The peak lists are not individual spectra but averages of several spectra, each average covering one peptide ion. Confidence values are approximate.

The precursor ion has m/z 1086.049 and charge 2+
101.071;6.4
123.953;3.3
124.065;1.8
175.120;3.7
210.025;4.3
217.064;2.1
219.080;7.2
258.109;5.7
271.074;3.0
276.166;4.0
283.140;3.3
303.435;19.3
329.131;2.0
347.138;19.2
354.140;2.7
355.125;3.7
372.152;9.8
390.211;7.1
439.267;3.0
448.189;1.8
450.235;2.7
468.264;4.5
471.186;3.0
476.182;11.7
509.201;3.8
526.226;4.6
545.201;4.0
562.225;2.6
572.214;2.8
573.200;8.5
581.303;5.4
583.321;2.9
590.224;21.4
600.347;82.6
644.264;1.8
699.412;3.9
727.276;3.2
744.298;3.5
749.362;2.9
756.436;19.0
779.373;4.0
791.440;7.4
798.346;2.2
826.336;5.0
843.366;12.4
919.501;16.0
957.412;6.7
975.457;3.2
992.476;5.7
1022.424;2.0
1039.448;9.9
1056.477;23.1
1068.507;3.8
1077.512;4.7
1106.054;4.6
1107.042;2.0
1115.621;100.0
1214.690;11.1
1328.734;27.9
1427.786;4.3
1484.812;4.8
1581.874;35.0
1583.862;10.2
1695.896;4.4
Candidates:
- M[+15.9949]AQENPGVNVPVYGVPINTR, 0.99
Modified residues: oxidation on M1
Molecular formula: C94H151N27O30S
Monoisotopic mass: 2170.0841 Da
Order not shown by the fragments: M1-A2, P11-V12, P16-I17
Explained peaks: 175.120 y_1 +R, 276.166 y_2 +T, 390.211 y_3 +N, 600.347 y_5 +PI, 699.412 y_6 +V, 756.436 y_7 +G, 919.501 y_8 +Y, 1115.621 y_10 +PV, 1214.690 y_11 +V, 1328.734 y_12 +N, 1484.812 y_14 +GV, 1581.874 y_15 +P, 791.440 y_15(2+), 219.080 b_2 +M[+15.9949]A, 347.138 b_3 +Q, 476.182 b_4 +E, 590.224 b_5 +N, 744.298 b_7 +PG, 843.366 b_8 +V, 957.412 b_9 +N, 1056.477 b_10 +V, 583.321 y_5-NH3, 283.140 b_3-CH4SO, 329.131 b_3-H2O, 526.226 b_5-CH4SO, 572.214 b_5-H2O, 573.200 b_5-NH3, 727.276 b_7-NH3, 779.373 b_8-CH4SO, 826.336 b_8-NH3, 992.476 b_10-CH4SO, 1039.448 b_10-NH3, 448.189 a_4, 562.225 a_5, 258.109 internal-QE, 354.140 internal-QEN-H2O, 372.152 internal-QEN, 101.071 Q immonium

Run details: The biological material was derived from Escherichia coli. Fragmented using HCD.